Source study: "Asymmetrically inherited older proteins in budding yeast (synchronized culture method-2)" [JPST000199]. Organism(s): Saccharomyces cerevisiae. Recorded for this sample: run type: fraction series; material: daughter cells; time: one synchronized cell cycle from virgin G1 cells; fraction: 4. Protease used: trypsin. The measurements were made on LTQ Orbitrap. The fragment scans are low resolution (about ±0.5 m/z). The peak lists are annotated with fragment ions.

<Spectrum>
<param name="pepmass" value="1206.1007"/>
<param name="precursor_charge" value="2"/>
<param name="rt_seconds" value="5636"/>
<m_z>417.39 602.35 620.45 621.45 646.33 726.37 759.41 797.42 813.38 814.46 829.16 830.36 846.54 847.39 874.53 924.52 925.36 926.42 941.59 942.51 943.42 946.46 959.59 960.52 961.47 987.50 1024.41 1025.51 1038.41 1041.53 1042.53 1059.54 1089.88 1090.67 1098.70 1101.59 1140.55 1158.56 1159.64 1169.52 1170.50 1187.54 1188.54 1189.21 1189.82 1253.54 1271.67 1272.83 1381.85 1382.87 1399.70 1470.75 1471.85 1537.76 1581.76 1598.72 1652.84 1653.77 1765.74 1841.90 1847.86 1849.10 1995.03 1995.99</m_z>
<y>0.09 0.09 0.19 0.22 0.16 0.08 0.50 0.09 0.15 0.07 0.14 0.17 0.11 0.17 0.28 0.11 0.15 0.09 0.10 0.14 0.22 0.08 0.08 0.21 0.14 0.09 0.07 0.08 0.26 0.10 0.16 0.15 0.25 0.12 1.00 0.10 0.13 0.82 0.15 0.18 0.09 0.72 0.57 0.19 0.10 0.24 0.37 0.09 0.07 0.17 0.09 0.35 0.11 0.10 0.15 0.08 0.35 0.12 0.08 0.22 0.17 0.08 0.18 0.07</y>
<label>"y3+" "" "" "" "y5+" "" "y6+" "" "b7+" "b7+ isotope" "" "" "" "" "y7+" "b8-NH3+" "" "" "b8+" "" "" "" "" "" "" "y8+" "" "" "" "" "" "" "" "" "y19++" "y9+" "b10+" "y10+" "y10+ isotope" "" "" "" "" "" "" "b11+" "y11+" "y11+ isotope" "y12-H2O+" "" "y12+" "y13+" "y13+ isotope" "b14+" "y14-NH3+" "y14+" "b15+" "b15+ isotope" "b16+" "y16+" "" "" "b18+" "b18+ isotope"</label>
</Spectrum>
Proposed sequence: SKPEQGWQAQIGNIDINDLER
How sure: 99%
PTMs: none
Chemical formula: C103H163N31O36
Calculated mass: 2410.1877 Da
Error: -0.4 ppm
Explained intensity: 52%
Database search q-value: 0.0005
Protein: Protein SST2 (SST2, P11972)
Position in protein: 230-250
Protein's organism: Saccharomyces cerevisiae
Stretches of unproven order: S1-K2, P3-Q5, G6-W7, N17-D18, L19-R21